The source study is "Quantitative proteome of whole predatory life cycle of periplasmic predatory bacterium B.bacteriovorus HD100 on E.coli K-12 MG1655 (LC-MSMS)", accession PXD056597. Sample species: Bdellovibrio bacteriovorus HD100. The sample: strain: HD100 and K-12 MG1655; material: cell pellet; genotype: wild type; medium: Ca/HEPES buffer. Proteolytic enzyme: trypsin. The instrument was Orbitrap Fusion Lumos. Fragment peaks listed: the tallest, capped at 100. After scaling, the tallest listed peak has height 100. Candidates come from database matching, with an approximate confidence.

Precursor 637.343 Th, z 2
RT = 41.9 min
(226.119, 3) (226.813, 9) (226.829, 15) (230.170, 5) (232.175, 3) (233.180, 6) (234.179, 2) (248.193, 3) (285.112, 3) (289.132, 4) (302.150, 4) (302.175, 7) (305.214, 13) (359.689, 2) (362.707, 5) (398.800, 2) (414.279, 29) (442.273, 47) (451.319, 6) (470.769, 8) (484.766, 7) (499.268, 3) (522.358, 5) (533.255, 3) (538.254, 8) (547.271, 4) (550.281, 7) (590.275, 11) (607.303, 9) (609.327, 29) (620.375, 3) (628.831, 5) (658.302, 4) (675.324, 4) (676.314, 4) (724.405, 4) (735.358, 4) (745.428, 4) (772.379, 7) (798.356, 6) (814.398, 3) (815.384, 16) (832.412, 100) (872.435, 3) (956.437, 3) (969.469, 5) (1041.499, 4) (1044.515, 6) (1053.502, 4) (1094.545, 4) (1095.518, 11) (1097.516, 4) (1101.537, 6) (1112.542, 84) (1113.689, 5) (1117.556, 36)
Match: (+304.21)-HPQGPFMR (confident)
Mods: a TMTpro tag on the N-terminus
Elemental formula: C51[13C]7H89N15[15N]2O13S
Explained intensity: 46%
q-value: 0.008
Protein match: Pyruvate carboxylase (Bd3861, Q6MGR3)
Organism: Bdellovibrio bacteriovorus
Order not shown by the fragments: P5-F6, M7-R8
Peak assignments: 550.28 (y4), 607.30 (y5), 735.36 (y6), 832.41 (y7), 442.27 (b1), 724.41 (b4), 362.71 (b4++), 484.77 (b6++), 289.13 (y2-NH3), 533.26 (y4-NH3), 590.28 (y5-NH3), 815.38 (y7-NH3), 414.28 (a1), 628.83 (parent-NH3++), 226.12 (PQ internal), 302.15 (GPF internal), 658.30 (PQGPFM internal), 305.21 (whole tag)